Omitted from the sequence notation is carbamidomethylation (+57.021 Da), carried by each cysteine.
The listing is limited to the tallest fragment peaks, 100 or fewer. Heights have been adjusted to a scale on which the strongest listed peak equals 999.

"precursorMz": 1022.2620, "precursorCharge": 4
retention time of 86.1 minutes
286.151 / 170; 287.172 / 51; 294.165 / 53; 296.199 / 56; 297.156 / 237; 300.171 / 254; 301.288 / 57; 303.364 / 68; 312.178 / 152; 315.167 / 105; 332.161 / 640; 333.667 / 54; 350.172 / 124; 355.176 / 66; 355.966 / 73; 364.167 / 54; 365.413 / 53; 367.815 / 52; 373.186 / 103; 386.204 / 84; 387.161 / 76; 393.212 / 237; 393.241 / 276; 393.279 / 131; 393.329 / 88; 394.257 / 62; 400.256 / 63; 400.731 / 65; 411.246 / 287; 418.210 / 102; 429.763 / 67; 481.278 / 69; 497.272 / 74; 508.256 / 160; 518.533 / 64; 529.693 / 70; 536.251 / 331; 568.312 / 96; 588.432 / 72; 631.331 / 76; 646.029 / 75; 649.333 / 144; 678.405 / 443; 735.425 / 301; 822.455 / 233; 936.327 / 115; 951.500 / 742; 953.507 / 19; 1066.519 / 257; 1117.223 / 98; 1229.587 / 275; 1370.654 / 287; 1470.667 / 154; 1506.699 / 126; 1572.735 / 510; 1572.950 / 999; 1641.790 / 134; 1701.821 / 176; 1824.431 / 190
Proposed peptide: YSVWIGGSILASLSTFQQM(+15.99)WISKQEYDESGPGIVHR
Reliability: 0.90
Other possibilities: none
Modifications: oxidation on M19 | Chemical formula: C185H277N47O56S | Monoisotopic mass: 4084.9993 Da | Precursor error: +4.8 ppm | Bond coverage: 12 of 35 | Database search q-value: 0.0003 | Precursor neutral mass: 4085.019 Da | Residues whose order the peaks leave open: Y1-V3, G6-I21, S22-E25, P31-I33, H35-R36
Marked peaks: 312.178 -> y2, 411.246 -> y3, 678.405 -> y6, 735.425 -> y7, 822.455 -> y8, 951.500 -> y9, 1066.519 -> y10, 1229.587 -> y11, 1701.821 -> y15, 350.172 -> b3, 536.251 -> b4, 649.333 -> b5, 294.165 -> y2-18, 332.161 -> b3-18, 631.331 -> b5-18, 508.256 -> a4, 300.171 -> int. WI, 315.167 -> int. IGGS, 355.176 -> int. SVW-18, 373.186 -> int. SVW, 386.204 -> int. KQE

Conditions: The analysed material came from Schistosoma mansoni. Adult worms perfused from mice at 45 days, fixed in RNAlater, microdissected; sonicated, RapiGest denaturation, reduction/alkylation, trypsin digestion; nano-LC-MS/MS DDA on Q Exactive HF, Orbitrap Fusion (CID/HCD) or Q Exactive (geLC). The sample: material: esophageal fragment; time: adult, 45 days after mouse infection. Digestion: trypsin.